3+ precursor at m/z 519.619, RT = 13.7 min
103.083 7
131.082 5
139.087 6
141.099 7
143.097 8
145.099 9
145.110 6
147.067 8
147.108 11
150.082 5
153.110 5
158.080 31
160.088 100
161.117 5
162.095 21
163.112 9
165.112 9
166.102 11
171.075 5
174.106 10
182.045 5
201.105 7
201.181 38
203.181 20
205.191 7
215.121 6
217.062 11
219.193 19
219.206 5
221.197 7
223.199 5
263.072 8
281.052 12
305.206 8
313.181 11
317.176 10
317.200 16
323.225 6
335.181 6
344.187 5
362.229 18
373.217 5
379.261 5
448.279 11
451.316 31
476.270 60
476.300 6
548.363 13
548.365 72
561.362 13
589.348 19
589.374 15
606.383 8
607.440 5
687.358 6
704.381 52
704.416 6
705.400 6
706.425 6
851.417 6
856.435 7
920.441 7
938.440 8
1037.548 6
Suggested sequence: [iTRAQ8plex]-GNLDM[Oxidation]SAPK[iTRAQ8plex]
Confidence: 99%
Matched intensity: 35%; From protein: AHNAK nucleoprotein (Ahnak, E9Q616); Residues: 1082-1090; Taxon: Mus musculus
Explained peaks:
103.083 7 unknown
131.082 5 unknown
139.087 6 unknown
141.099 7 unknown
143.097 8 unknown
145.099 9 unknown
145.110 6 unknown
147.067 8 unknown
147.108 11 unknown
150.082 5 unknown
153.110 5 unknown
158.080 31 unknown
160.088 100 unknown
161.117 5 unknown
162.095 21 unknown
163.112 9 unknown
165.112 9 unknown
166.102 11 unknown
171.075 5 unknown
174.106 10 unknown
182.045 5 unknown
201.105 7 unknown
201.181 38 unknown
203.181 20 unknown
205.191 7 unknown
215.121 6 unknown
217.062 11 unknown
219.193 19 unknown
219.206 5 unknown
221.197 7 unknown
223.199 5 unknown
263.072 8 unknown
281.052 12 unknown
305.206 8 unknown
313.181 11 unknown
317.176 10 unknown
317.200 16 unknown
323.225 6 unknown
335.181 6 unknown
344.187 5 unknown
362.229 18 b1
373.217 5 unknown
379.261 5 unknown
448.279 11 a2
451.316 31 y1
476.270 60 b2
476.300 6 unknown
548.363 13 unknown
548.365 72 y2
561.362 13 a3
589.348 19 b3
589.374 15 unknown
606.383 8 unknown
607.440 5 unknown
687.358 6 b4-NH3
704.381 52 b4
704.416 6 unknown
705.400 6 unknown
706.425 6 y4
851.417 6 b5
856.435 7 unknown
920.441 7 b6-H2O
938.440 8 b6
1037.548 6 unknown

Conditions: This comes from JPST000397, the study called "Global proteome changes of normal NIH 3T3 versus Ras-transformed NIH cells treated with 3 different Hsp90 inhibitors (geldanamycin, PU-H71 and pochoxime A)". Material from Mus musculus was analysed. Sample conditions: material: cultured fibroblast cells; time: 24 h treatment; medium: DMEM with 10% fetal bovine serum; mixed in run: normal NIH-3T3 and Ras-transformed NIH-3T3 cells treated with vehicle (DMSO), geldanamycin, PU-H71 or pochoxime A. The digestion used trypsin. Instrument for these spectra: TripleTOF 5600.